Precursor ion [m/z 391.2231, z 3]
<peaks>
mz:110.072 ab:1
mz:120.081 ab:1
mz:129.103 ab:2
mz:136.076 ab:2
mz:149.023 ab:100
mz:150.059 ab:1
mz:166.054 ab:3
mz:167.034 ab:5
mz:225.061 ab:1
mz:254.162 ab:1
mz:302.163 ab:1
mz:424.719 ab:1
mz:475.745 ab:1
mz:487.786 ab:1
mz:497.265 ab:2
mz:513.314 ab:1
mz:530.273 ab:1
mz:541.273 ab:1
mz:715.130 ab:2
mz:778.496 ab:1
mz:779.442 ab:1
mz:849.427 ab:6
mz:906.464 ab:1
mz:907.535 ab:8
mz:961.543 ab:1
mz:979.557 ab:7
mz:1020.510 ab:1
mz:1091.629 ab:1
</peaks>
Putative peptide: KPRVTPVEVM(+15.99)
Estimated confidence: probable, 90%
Modified residues: oxidation on M10
Elemental formula: C51H90N14O15S
Matched intensity: 12%
Backbone bonds with an ion: 3 of 9
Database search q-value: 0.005
Organism: Homo sapiens
Measured neutral mass: 1170.647 Da
Ions assigned: 166.05 y1, 778.50 b7, 907.54 b8, 979.56 y9-64

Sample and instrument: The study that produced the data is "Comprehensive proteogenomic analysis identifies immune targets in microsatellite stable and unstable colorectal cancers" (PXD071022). Taxonomy: Homo sapiens. Experimental condition: material: primary tumor tissue (colon); clinical group: colorectal adenocarcinoma; extract: HLA class I peptides (W6/32 immunoprecipitation). Keep in mind that nobody digested this sample with a protease before measuring it. The instrument used was Orbitrap Ascend.